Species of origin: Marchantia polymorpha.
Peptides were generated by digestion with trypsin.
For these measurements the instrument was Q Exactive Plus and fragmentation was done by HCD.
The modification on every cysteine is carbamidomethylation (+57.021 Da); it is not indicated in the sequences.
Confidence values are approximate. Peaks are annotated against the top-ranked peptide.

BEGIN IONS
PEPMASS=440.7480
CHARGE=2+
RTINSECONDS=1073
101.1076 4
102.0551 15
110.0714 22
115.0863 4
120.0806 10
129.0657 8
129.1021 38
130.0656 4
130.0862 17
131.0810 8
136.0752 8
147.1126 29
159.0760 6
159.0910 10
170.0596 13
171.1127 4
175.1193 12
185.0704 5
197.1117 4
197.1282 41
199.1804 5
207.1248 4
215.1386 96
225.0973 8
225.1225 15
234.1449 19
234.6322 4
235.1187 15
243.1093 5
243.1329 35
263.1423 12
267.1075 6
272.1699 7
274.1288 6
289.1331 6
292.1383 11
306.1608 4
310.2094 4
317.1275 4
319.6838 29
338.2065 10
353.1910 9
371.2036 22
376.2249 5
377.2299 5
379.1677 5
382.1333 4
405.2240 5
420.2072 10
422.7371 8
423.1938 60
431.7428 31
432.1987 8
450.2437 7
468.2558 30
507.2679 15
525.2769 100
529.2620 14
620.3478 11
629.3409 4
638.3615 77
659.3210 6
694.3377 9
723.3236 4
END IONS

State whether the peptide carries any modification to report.
No, none.

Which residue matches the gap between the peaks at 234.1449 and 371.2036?
The gap equals 137.0587 and corresponds to histidine (H), which has a residue mass of 137.0589.

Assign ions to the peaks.
147.1126 (y1+ +K); 234.1449 (y2+ +S); 371.2036 (y3+ +H); 468.2558 (y4+ +P); 234.6322 (y4++); 525.2769 (y5+ +G); 263.1423 (y5++); 638.3615 (y6+ +L); 319.6838 (y6++); 376.2249 (y7++ +L); 243.1329 (b2+ +EL); 129.1021 (y1-H2O+); 130.0862 (y1-NH3+); 353.1910 (y3-H2O+); 450.2437 (y4-H2O+); 507.2679 (y5-H2O+); 620.3478 (y6-H2O+); 225.1225 (b2-H2O+); 338.2065 (b3-H2O+); 629.3409 (b6-H2O+); 102.0551 (a1+); 215.1386 (a2+); 431.7428 (p-H2O++); 171.1127 (LG internal); 207.1248 (PH-CO internal); 225.0973 (HS internal); 235.1187 (PH internal); 292.1383 (GPH internal); 405.2240 (LGPH internal); 101.1076 (imm. K); 110.0714 (imm. H)

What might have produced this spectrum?
ELLGPHSK
Estimated confidence: 0.99
Alternative assignments: n/a

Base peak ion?
The signal at m/z 525.2769 corresponds to y5+, namely the last 5 residues (GPHSK), charge 1+.

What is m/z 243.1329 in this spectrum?
Identity of m/z 243.1329: b2+ - the first 2 residues (EL), charge 1+.